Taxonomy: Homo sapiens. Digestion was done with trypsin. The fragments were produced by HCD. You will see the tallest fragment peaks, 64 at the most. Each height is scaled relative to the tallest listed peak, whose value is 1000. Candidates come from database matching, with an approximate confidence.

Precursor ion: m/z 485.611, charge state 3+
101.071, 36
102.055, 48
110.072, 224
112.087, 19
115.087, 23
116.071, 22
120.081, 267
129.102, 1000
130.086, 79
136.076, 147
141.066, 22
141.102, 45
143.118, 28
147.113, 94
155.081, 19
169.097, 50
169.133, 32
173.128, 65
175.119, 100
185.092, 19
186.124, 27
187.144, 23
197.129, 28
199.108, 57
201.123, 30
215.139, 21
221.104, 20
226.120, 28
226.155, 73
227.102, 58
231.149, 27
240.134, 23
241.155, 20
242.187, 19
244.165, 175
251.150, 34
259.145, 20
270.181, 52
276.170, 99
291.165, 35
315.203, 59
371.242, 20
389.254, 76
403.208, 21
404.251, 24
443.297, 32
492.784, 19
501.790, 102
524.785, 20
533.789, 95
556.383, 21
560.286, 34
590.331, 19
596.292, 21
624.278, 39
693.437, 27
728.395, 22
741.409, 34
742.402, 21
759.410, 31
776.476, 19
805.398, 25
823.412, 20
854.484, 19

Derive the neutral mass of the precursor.
1453.811 Da = 3 × (m/z − 1.00728).

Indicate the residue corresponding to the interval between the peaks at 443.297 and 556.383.
The spacing comes out at 113.086. That corresponds to leucine or isoleucine (L/I), residue mass 113.084.

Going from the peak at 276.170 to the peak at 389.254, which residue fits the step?
Observed difference: 113.084. Matching residue: leucine or isoleucine (L/I). Residue mass: 113.084.

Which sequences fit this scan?
FKIPEM[Oxidation]HLKAPK (99%)

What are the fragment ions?
102.055 [immonium E] | 110.072 [immonium H] | 120.081 [immonium F] | 129.102 [y1-H2O+] | 130.086 [y1-NH3+] | 147.113 [y1+] | 186.124 [b3-H2O++] | 226.155 [y2-H2O+] | 244.165 [y2+] | 259.145 [b2-NH3+] | 270.181 [y5-NH3++] | 276.170 [b2+] | 315.203 [y3+] | 371.242 [b3-H2O+] | 389.254 [b3+] | 443.297 [y4+] | 501.790 [y9-CH4SO++] | 524.785 [y9-H2O++] | 533.789 [y9++] | 556.383 [y5+] | 590.331 [y10++] | 624.278 [int PEM[Oxidation]HL] | 693.437 [y6+] | 776.476 [y7-CH4SO+]

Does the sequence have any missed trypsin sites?
2 missed: after K2 and K9.